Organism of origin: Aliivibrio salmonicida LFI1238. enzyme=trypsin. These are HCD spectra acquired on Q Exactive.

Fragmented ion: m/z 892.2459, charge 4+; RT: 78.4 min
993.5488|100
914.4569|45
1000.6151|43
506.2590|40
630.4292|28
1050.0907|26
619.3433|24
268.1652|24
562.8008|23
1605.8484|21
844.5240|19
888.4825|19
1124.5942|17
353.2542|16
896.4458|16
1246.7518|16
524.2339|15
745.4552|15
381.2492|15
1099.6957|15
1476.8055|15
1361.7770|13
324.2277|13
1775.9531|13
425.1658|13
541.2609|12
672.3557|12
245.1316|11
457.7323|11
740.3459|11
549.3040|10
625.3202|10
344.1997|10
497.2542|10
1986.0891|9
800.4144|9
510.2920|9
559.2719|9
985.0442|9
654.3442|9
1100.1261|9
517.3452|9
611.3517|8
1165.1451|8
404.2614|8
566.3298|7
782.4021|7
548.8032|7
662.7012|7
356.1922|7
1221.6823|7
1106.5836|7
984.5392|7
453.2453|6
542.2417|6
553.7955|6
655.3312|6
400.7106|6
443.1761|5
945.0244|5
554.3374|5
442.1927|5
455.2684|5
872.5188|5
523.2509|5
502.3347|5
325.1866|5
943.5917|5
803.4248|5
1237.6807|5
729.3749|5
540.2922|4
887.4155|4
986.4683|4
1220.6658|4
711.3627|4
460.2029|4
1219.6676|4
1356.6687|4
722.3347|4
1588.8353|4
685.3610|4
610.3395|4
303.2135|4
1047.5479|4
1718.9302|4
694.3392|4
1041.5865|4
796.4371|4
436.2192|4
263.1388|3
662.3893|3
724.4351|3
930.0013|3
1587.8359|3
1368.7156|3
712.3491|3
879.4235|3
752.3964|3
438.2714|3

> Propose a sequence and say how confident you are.
QTETVLGANPLIMVLPIGIEDDFVGVVDLLTRK [0.99]

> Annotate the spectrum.
303.2135 (y2), 404.2614 (y3), 517.3452 (y4), 630.4292 (y5), 745.4552 (y6), 844.5240 (y7), 943.5917 (y8), 1000.6151 (y9), 1246.7518 (y11), 1361.7770 (y12), 1476.8055 (y13), 1605.8484 (y14), 803.4248 (y14 2+), 1718.9302 (y15), 1775.9531 (y16), 888.4825 (y16 2+), 945.0244 (y17 2+), 1986.0891 (y18), 993.5488 (y18 2+), 662.7012 (y18 3+), 1050.0907 (y19 2+), 1165.1451 (y21 2+), 1221.6823 (y22 2+), 460.2029 (b4), 559.2719 (b5), 672.3557 (b6), 729.3749 (b7), 800.4144 (b8), 914.4569 (b9), 1124.5942 (b11), 1237.6807 (b12), 1368.7156 (b13), 1587.8359 (y14-H2O), 984.5392 (y18-H2O 2+), 985.0442 (y18-NH3 2+), 1041.5865 (y19-NH3 2+), 442.1927 (b4-H2O), 443.1761 (b4-NH3), 541.2609 (b5-H2O), 542.2417 (b5-NH3), 654.3442 (b6-H2O), 655.3312 (b6-NH3), 711.3627 (b7-H2O), 712.3491 (b7-NH3), 782.4021 (b8-H2O), 896.4458 (b9-H2O), 1106.5836 (b11-H2O), 1219.6676 (b12-H2O), 245.1316 (internal-IM), 268.1652 (internal-PIG), 324.2277 (internal-PLI), 325.1866 (internal-NPL), 344.1997 (internal-IMV), 356.1922 (internal-LGAN), 381.2492 (internal-LPIG), 438.2714 (internal-NPLI), 455.2684 (internal-PLIM), 510.2920 (internal-PIGIE), 554.3374 (internal-PLIMV), 625.3202 (internal-PIGIED), 1220.6658 (b12-H2O M+1), 1588.8353 (y14-H2O M+1)

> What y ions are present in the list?
y2, y3, y4, y5, y6, y7, y8, y9, y11, y12, y13, y14, y15, y16, y17, y18, y19, y21 and y22.

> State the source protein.
Elongation factor G (fusA, B6ENH1), residues 147 to 179.

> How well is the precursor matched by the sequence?
Compared with the calculated m/z (892.2442), the error amounts to +1.9 ppm.